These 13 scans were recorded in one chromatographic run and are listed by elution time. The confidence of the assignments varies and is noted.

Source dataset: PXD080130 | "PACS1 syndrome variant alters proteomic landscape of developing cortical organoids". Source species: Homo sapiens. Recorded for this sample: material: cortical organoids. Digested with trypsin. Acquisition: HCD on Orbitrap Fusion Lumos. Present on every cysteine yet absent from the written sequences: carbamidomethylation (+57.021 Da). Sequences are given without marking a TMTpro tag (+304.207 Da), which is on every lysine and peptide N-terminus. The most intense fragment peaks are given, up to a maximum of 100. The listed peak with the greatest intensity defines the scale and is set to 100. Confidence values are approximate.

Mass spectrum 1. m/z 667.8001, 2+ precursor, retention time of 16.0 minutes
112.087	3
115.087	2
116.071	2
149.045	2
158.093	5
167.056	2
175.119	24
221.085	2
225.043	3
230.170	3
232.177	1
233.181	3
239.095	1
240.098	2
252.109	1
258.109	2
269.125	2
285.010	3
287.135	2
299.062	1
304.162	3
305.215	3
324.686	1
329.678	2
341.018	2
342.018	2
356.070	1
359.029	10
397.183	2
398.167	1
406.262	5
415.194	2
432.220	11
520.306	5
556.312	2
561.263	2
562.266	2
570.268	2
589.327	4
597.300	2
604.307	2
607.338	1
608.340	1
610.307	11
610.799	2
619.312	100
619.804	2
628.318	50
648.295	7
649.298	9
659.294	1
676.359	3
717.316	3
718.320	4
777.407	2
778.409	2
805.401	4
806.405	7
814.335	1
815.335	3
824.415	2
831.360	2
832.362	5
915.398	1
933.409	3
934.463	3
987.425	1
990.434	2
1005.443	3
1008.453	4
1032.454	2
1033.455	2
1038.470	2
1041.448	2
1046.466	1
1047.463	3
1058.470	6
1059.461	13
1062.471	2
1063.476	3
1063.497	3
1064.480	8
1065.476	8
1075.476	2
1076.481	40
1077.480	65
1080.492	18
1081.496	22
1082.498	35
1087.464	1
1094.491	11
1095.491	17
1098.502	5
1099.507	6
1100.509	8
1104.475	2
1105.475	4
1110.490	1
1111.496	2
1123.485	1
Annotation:
imm(R-NH3): 112.087
y1-NH3: 158.093
y1: 175.119
y2-NH3: 287.135
y2: 304.162
tag ion: 305.215
b1: 406.262
y3-NH3: 415.194
y3: 432.220
b2: 520.306
y4: 561.263
b3-H3PO4: 589.327
y5: 648.295
b4-H3PO4: 676.359
y6-H3PO4: 717.316
b5-H3PO4: 805.401
y7-H3PO4: 831.360
Potential peptides:
#1 TNS[Phospho]SEQER	0.70
#2 TNSS[Phospho]EQER	0.20
These differ only in where the modification sits.

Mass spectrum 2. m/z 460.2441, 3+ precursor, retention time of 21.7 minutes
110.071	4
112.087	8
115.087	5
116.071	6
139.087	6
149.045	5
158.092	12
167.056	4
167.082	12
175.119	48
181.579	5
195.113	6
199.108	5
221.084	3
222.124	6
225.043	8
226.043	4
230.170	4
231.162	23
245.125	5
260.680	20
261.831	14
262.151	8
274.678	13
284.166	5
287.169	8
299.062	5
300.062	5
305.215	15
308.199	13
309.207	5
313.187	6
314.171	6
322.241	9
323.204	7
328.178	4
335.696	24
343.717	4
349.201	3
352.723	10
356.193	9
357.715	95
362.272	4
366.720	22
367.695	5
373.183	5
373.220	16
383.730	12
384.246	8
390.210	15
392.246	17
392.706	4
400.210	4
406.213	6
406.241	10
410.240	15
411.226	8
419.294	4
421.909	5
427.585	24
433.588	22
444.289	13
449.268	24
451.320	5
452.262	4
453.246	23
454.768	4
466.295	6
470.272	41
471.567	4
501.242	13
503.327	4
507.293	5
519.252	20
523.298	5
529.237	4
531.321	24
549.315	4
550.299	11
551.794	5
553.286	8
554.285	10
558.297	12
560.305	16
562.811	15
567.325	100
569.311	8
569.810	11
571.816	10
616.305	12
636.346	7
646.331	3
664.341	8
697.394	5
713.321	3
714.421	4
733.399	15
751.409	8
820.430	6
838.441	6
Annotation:
imm(R-NH3): 112.087
y1-NH3: 158.092
y1: 175.119
PP internal: 195.113
PT internal: 199.108
b1(2+): 231.162
b2(2+): 274.678
y5(2+): 284.166
tag ion: 305.215
b3(2+): 323.204
y3-NH3: 356.193
b4-H3PO4(2+): 357.715
y3: 373.220
b5-H3PO4(2+): 406.241
p-H3PO4(3+): 427.585
y4-H2O: 452.262
y4-NH3: 453.246
b6-H3PO4(2+): 454.768
y4: 470.272
b2-NH3: 531.321
y5-H2O: 549.315
y5-NH3: 550.299
y5: 567.325
y6-H3PO4: 636.346
b4-H3PO4: 714.421
y7-H3PO4: 733.399
y8-H3PO4: 820.430
Potential peptides:
#1 RSPS[Phospho]PPPTR	0.99

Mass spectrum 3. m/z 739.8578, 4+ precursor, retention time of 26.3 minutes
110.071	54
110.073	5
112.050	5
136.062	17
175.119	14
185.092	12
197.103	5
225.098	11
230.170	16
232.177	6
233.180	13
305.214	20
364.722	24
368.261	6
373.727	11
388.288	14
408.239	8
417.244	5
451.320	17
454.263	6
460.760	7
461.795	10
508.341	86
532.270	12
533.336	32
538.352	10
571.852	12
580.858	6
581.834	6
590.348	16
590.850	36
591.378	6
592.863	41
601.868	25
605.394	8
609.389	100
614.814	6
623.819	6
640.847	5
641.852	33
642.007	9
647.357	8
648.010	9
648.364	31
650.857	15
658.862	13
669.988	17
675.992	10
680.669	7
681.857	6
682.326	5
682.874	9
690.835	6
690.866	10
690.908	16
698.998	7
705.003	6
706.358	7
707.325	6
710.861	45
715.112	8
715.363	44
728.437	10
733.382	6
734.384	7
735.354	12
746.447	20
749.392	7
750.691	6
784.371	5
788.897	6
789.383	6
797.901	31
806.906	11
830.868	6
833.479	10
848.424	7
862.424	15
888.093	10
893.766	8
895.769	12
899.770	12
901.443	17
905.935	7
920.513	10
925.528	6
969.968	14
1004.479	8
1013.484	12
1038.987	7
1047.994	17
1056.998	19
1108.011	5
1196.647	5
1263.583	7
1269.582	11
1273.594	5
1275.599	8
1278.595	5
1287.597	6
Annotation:
imm(H): 110.071
SH-CO internal: 197.103
SH internal: 225.098
tag ion: 305.214
y4-H2O(2+): 364.722
y4(2+): 373.727
y5-H2O(2+): 408.239
y5(2+): 417.244
y1: 451.320
y6(2+): 460.760
y2: 508.341
b4(2+): 533.336
b5(2+): 590.850
y3-H2O: 591.378
y3: 609.389
y9-H2O(2+): 623.819
b6(2+): 648.364
b7-H3PO4(2+): 682.874
p-H3PO4(4+): 715.363
y4-H2O: 728.437
p-H2O(4+): 735.354
y4: 746.447
b8(2+): 789.383
b9-H3PO4(2+): 797.901
y5: 833.479
b10-H3PO4(2+): 862.424
b11-H3PO4(2+): 905.935
y6: 920.513
b12-H3PO4(2+): 969.968
b13-H3PO4(2+): 1013.484
b14-H3PO4(2+): 1056.998
Potential peptides:
#1 GRKDDDS[Phospho]DDESQSSHTGK	0.80
#2 GRKDDDSDDES[Phospho]QSSHTGK	0.20
These differ only in where the modification sits.

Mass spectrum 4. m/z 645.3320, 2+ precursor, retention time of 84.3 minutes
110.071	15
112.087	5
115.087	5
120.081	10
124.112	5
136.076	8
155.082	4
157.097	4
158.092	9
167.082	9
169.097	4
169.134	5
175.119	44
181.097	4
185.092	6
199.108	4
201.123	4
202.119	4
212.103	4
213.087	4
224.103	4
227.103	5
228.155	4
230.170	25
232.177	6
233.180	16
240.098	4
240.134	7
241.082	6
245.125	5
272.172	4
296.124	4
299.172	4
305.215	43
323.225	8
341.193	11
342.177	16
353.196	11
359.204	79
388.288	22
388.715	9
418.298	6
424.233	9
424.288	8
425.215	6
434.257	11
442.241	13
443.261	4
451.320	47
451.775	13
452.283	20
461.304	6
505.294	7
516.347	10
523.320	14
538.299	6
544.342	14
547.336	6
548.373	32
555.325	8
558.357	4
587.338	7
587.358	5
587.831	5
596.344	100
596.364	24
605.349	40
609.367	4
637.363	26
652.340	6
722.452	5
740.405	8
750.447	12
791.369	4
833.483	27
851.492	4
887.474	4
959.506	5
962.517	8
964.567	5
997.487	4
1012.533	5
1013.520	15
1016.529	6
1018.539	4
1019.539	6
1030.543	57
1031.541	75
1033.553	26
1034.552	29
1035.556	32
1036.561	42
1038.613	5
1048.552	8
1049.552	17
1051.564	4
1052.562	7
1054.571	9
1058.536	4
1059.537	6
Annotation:
imm(R-NH3): 112.087
imm(F): 120.081
y1-NH3: 158.092
y1: 175.119
y2-NH3: 245.125
ANL internal: 299.172
tag ion: 305.215
y3-H2O: 341.193
y3-NH3: 342.177
y3: 359.204
a1: 424.288
y4-H3PO4: 442.241
b1: 452.283
b2: 523.320
y5-H3PO4: 555.325
p-H3PO4(2+): 596.344
a3: 609.367
b3: 637.363
a4: 722.452
y7-H3PO4: 740.405
b4: 750.447
b5-H3PO4: 833.483
Potential peptides:
#1 FANLT[Phospho]PSR	0.99

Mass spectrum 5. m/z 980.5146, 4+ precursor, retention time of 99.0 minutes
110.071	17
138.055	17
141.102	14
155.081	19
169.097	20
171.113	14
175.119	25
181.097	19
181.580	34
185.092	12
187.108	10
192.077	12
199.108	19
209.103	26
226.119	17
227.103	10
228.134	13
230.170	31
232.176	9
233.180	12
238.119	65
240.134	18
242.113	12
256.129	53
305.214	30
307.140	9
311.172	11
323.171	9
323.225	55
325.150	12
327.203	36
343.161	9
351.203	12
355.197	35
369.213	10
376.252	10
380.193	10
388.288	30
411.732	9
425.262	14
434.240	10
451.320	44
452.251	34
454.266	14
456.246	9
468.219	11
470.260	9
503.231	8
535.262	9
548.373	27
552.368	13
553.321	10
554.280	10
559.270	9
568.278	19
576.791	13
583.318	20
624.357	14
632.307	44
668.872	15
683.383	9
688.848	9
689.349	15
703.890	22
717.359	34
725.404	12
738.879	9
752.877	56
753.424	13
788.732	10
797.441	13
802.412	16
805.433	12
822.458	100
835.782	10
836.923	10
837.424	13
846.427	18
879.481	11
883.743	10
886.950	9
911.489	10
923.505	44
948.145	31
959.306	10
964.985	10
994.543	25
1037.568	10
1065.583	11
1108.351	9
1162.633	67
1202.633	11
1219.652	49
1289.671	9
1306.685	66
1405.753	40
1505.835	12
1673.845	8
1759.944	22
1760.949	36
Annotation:
imm(H): 110.071
PA-CO internal: 141.102
PG internal: 155.081
PA internal: 169.097
LG internal: 171.113
y1: 175.119
TP-H2O internal: 181.097
SP internal: 185.092
VS internal: 187.108
TP internal: 199.108
GPA internal: 226.119
GAV internal: 228.134
PAS-H2O internal: 238.119
PAA internal: 240.134
SPG internal: 242.113
PAS internal: 256.129
tag ion: 305.214
SPGT internal: 343.161
AVSP internal: 355.197
PASL internal: 369.213
b1: 376.252
y7(2+): 411.732
y3: 425.262
PTGVV internal: 454.266
b6(2+): 468.219
PGTLT internal: 470.260
PTAQH internal: 535.262
y4: 553.321
b8-H2O(2+): 559.270
b8(2+): 568.278
b9-H3PO4(2+): 583.318
y5: 624.357
b9(2+): 632.307
b10(2+): 688.848
b10(2+) isotope: 689.349
b12-H3PO4(2+): 703.890
b11(2+): 717.359
y6: 725.404
b12(2+): 752.877
b13-H3PO4(2+): 753.424
b13(2+): 802.412
y7-NH3: 805.433
y7: 822.458
b14-H2O(2+): 836.923
b14-H2O(2+) isotope: 837.424
y8: 923.505
y9: 994.543
b8-H3PO4: 1037.568
y10: 1065.583
y11: 1162.633
y12-NH3: 1202.633
y12: 1219.652
y13-NH3: 1289.671
y13: 1306.685
y14: 1405.753
b13-H3PO4: 1505.835
y18: 1759.944
y18 isotope: 1760.949
Potential peptides:
#1 AHSS[Phospho]PASLQLGAVSPGTLTPTGVVSGPAATPTAQHLR	0.65
#2 AHS[Phospho]SPASLQLGAVSPGTLTPTGVVSGPAATPTAQHLR	0.30
These differ only in where the modification sits.

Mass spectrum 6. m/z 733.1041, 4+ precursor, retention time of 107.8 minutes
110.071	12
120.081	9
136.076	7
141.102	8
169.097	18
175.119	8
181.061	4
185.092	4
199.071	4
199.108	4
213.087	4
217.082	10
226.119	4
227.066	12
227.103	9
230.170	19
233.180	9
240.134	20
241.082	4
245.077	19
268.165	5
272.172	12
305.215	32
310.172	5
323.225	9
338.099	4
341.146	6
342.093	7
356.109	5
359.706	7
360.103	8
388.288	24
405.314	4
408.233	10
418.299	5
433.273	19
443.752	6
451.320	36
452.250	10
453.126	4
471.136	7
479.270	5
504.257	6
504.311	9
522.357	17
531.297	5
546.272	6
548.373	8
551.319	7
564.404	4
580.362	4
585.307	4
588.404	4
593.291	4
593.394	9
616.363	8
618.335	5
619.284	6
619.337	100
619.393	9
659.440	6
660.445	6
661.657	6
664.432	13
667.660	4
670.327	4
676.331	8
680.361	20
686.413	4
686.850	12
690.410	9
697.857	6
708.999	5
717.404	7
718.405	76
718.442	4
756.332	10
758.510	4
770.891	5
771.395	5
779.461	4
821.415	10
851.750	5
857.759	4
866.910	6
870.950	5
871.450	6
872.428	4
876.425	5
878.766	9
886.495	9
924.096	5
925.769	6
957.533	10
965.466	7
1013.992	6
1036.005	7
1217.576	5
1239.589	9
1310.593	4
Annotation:
imm(Y): 136.076
y1: 175.119
y2: 272.172
tag ion: 305.215
b1: 452.250
y4-H3PO4: 504.257
b2: 551.319
b3-CH4SO: 616.363
y5-H3PO4: 619.284
b3: 680.361
y13-H3PO4(2+): 770.891
y13-H3PO4(2+) isotope: 771.395
y14-H3PO4(2+): 821.415
y15-H3PO4(2+): 870.950
y15-H3PO4(2+) isotope: 871.450
y21(2+): 1239.589
Potential peptides:
#1 M[Oxidation]VEPENAVTITPLRPEDDYS[Phospho]PR	0.90

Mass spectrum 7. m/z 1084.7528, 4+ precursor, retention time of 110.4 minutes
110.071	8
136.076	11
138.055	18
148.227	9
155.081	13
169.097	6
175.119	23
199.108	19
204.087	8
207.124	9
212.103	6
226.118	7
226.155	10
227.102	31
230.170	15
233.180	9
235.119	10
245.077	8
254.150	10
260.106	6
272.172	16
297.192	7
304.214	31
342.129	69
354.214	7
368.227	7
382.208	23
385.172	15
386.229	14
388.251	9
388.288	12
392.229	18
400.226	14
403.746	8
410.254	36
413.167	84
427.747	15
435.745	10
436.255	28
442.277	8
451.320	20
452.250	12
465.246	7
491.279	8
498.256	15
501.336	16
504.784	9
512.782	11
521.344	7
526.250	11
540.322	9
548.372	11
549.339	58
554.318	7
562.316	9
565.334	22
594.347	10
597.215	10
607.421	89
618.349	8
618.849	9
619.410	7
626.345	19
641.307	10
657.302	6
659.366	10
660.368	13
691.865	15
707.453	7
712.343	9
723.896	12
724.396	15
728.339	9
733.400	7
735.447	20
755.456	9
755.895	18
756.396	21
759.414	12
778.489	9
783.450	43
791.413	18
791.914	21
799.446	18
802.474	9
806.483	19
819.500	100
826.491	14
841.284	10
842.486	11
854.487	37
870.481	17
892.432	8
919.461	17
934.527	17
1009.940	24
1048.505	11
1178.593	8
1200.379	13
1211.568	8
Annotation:
imm(H): 110.071
y1: 175.119
APG internal: 226.118
PGV internal: 254.150
y2(2+): 304.214
PED internal: 342.129
PGVQ internal: 382.208
b4(2+): 392.229
y4(2+): 410.254
PEDA internal: 413.167
b5(2+): 427.747
b1: 436.255
b7(2+): 504.784
a2: 521.344
PEDAI internal: 526.250
b2: 549.339
b8(2+): 554.318
y2: 607.421
b9(2+): 618.349
b9(2+) isotope: 618.849
PGVQM[Oxidation]Q internal: 657.302
b10(2+): 691.865
a4: 755.456
b11(2+): 755.895
b11(2+) isotope: 756.396
b4: 783.450
b12(2+): 791.413
b12(2+) isotope: 791.914
y4-NH3: 802.474
y4: 819.500
a5: 826.491
b5: 854.487
y5: 934.527
y15-H3PO4(2+): 1009.940
y7: 1178.593
Potential peptides:
#1 MLPHAPGVQM[Oxidation]QAIPEDAIPEES[Phospho]GDEDEDDPDKR	0.95

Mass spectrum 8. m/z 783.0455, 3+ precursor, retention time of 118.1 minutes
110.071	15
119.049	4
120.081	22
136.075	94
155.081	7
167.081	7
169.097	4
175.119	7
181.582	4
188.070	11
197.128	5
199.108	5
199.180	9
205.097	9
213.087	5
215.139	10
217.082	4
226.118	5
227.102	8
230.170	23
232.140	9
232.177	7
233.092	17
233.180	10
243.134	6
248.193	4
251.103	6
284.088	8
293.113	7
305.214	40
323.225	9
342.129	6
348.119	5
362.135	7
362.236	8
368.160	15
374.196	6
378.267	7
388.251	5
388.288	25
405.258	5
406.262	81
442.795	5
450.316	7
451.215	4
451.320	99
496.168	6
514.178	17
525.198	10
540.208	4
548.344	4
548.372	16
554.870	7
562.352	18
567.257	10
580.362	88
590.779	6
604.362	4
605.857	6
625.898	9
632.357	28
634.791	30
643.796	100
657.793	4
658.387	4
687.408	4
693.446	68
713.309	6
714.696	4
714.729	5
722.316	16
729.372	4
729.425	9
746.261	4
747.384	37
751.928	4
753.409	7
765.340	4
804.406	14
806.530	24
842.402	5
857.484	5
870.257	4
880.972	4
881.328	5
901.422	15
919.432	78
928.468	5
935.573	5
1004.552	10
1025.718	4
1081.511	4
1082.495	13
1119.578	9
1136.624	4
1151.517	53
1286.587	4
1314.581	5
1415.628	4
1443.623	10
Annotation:
imm(Y): 136.075
PE-CO internal: 199.108
EI-CO internal: 215.139
PE internal: 227.102
EI internal: 243.134
YE internal: 293.113
tag ion: 305.214
PED internal: 342.129
a1: 378.267
b1: 406.262
y1: 451.320
PEDGD internal: 514.178
y2-H2O: 562.352
y2: 580.362
a3: 604.362
b3: 632.357
y3: 693.446
b4-H2O: 729.372
b4: 747.384
b5: 804.406
y4: 806.530
b6-H2O: 901.422
b6: 919.432
y5: 935.573
b7: 1082.495
b8-H3PO4: 1151.517
b9-H3PO4: 1314.581
b10-H3PO4: 1443.623
Potential peptides:
#1 TPEDGDYS[Phospho]YEIIEK	0.99

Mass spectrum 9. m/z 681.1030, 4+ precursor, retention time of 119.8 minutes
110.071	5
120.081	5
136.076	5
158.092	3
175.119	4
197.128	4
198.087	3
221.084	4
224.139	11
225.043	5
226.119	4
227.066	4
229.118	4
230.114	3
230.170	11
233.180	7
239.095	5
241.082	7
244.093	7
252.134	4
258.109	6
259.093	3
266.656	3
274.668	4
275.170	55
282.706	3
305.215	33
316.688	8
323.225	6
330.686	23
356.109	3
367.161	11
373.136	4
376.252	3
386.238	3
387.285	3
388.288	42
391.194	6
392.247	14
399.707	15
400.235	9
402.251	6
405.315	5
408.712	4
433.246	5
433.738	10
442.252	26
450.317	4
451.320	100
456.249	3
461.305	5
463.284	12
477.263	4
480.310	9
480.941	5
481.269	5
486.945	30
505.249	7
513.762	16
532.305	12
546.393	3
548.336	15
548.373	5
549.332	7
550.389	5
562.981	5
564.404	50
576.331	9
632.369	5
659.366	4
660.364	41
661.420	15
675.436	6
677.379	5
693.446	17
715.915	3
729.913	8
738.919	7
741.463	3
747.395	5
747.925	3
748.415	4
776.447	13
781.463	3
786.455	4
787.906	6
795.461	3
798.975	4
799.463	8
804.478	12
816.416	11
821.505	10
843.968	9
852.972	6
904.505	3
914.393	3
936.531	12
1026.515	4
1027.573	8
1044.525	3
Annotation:
y2(2+): 282.706
tag ion: 305.215
DQE internal: 373.136
b1: 392.247
y4-H2O(2+): 402.251
y1: 451.320
b2: 463.284
b3-H3PO4: 532.305
y2-H2O: 546.393
y2: 564.404
b4-H3PO4: 660.364
LDK internal: 661.420
y3-H2O: 675.436
y3: 693.446
y7(2+): 741.463
b5-H3PO4: 747.395
DKLD internal: 776.447
b9-H3PO4(2+): 787.906
y8(2+): 798.975
y4-NH3: 804.478
y4: 821.505
b6-H3PO4: 914.393
y5: 936.531
Potential peptides:
#1 SAS[Phospho]QSS[Phospho]LDKLDQELK	0.95

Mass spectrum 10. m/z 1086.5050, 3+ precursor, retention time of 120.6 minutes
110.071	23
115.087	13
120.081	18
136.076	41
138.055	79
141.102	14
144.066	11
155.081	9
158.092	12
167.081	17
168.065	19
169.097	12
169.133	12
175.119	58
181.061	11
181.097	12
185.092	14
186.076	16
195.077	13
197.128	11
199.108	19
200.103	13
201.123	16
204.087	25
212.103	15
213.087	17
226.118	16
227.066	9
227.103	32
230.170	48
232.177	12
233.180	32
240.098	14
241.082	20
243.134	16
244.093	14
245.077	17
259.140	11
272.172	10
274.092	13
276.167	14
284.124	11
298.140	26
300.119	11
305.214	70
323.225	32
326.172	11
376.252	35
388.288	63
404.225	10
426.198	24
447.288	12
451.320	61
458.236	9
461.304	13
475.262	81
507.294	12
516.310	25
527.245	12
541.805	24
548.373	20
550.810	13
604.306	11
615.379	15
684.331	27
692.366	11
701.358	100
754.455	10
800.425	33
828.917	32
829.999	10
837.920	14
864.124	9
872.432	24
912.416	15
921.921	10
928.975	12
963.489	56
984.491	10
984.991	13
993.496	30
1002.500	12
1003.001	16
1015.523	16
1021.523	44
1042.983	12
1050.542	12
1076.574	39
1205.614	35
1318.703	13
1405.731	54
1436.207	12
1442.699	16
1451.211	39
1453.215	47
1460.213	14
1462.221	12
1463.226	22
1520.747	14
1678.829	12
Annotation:
imm(Y): 136.076
y1-NH3: 158.092
y1: 175.119
y2-NH3: 259.140
y2: 276.167
PEA internal: 298.140
tag ion: 305.214
VPE internal: 326.172
b1: 376.252
y3: 404.225
PEAQ internal: 426.198
b2: 447.288
y4-NH3: 458.236
y4: 475.262
b7-H3PO4(2+): 507.294
b3-H3PO4: 516.310
PEAQT internal: 527.245
b8-H3PO4(2+): 550.810
y5: 604.306
b4-H3PO4: 615.379
y6-NH3: 684.331
y6: 701.358
y7: 800.425
y8: 963.489
y9: 1076.574
y10: 1205.614
y11: 1318.703
y12: 1405.731
b24-H3PO4(2+): 1442.699
y13: 1520.747
y15: 1678.829
Potential peptides:
#1 AAS[Phospho]VRQNSAT[Phospho]ESADSIEIYVPEAQTR	0.75
#2 AAS[Phospho]VRQNSATES[Phospho]ADSIEIYVPEAQTR	0.15
#3 AAS[Phospho]VRQNS[Phospho]ATESADSIEIYVPEAQTR	0.05
These differ only in where the modification sits.

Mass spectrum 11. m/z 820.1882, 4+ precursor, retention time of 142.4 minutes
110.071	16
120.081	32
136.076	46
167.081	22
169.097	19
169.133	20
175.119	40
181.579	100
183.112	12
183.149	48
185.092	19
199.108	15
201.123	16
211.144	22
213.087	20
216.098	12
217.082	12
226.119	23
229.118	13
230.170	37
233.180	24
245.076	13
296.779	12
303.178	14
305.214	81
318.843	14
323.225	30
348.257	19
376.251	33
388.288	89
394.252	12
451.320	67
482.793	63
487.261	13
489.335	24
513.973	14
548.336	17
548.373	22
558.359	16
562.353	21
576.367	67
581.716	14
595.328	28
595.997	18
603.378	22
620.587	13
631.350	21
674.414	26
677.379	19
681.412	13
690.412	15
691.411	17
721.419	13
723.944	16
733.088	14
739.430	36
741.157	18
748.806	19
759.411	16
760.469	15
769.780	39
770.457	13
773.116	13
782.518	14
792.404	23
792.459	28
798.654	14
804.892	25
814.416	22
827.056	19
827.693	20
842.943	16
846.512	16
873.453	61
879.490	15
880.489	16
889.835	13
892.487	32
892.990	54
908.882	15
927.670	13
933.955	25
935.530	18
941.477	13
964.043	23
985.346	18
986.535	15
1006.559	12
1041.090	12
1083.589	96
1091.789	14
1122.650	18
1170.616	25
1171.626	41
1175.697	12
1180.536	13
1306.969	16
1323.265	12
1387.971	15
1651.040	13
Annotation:
imm(Y): 136.076
y1: 175.119
y2: 303.178
tag ion: 305.214
a1: 348.257
b1: 376.251
b2: 489.335
a3: 548.373
b3-H2O: 558.359
b3: 576.367
y5: 631.350
DKE internal: 677.379
b4-H2O: 721.419
b4: 739.430
y6: 759.411
b9-H3PO4(2+): 770.457
DKED internal: 792.404
b5-H2O: 792.459
y7: 873.453
b6-H3PO4: 879.490
b6-H3PO4 isotope: 880.489
b11-H3PO4(2+): 892.487
b11-H3PO4(2+) isotope: 892.990
b11(2+): 941.477
y8: 986.535
y9: 1083.589
y10: 1170.616
Potential peptides:
#1 ALSYAS[Phospho]LDKEDLLSPINQNTLQR	0.98

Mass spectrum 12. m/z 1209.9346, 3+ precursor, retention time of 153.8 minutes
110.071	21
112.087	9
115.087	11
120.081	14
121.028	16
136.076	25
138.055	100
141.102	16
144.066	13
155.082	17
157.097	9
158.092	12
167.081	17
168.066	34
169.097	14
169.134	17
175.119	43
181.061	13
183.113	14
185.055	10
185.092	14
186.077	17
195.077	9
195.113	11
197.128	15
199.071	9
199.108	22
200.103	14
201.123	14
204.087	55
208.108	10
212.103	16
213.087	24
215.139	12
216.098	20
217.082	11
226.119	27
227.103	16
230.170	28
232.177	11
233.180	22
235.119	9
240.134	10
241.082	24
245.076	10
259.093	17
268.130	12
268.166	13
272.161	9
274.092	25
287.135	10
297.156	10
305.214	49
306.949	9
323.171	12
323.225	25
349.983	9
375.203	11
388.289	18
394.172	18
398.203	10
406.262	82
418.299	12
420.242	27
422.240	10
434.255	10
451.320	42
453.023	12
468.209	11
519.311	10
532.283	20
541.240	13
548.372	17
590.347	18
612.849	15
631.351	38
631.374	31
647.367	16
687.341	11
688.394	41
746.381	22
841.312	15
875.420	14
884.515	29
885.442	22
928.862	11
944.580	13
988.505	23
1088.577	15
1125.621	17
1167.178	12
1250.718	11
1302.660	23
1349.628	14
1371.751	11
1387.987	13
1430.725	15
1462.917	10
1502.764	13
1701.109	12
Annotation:
imm(R-NH3): 112.087
imm(F): 120.081
y1-NH3: 158.092
y1: 175.119
ATV internal: 272.161
AQS internal: 287.135
tag ion: 305.214
b1: 406.262
y5: 532.283
y6: 631.351
b3: 631.374
b4: 688.394
y7: 746.381
y8: 875.420
b6: 884.515
y9: 988.505
b9-H3PO4: 1125.621
y12: 1302.660
y13: 1430.725
Potential peptides:
#1 TPQGPVS[Phospho]ATVEVSSPTGFAQSQVLEDVSQAAR	0.55
#2 TPQGPVSAT[Phospho]VEVSSPTGFAQSQVLEDVSQAAR	0.15
#3 TPQGPVSATVEVSS[Phospho]PTGFAQSQVLEDVSQAAR	0.10
These differ only in where the modification sits.

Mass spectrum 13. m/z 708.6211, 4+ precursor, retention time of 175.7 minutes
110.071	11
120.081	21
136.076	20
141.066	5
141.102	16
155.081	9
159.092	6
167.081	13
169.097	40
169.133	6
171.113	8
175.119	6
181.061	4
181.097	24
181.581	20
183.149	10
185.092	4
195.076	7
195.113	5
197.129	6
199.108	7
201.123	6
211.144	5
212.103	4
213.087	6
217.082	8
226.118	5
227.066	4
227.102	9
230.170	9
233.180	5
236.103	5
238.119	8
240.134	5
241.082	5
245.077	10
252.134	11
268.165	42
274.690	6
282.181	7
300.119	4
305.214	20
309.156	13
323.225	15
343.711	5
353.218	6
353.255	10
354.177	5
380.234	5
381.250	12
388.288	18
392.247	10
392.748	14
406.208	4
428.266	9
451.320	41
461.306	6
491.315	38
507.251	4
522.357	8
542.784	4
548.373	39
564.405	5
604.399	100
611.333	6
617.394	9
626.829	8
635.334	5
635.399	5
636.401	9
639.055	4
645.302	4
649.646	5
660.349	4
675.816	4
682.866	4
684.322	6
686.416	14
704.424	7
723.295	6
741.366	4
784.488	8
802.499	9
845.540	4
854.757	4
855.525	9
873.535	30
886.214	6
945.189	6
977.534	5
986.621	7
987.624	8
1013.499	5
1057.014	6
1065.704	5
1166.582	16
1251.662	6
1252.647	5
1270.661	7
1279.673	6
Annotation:
PAA internal: 240.134
PAV internal: 268.165
y2(2+): 274.690
AIP internal: 282.181
tag ion: 305.214
AIPA internal: 353.218
IPAV internal: 381.250
b1: 392.247
y1: 451.320
b2: 491.315
y2: 548.373
b3: 604.399
y3-H3PO4: 617.394
y10-H3PO4(2+): 684.322
y4-H3PO4: 704.424
b5-H2O: 784.488
b5: 802.499
a6: 845.540
b6-H2O: 855.525
b6: 873.535
b7: 986.621
b7 isotope: 987.624
y17-H2O(2+): 1057.014
Potential peptides:
#1 SVLPTAIPAVLPAAS[Phospho]PCSS[Phospho]PK	0.60
#2 SVLPTAIPAVLPAAS[Phospho]PCS[Phospho]SPK	0.35
These differ only in where the modification sits.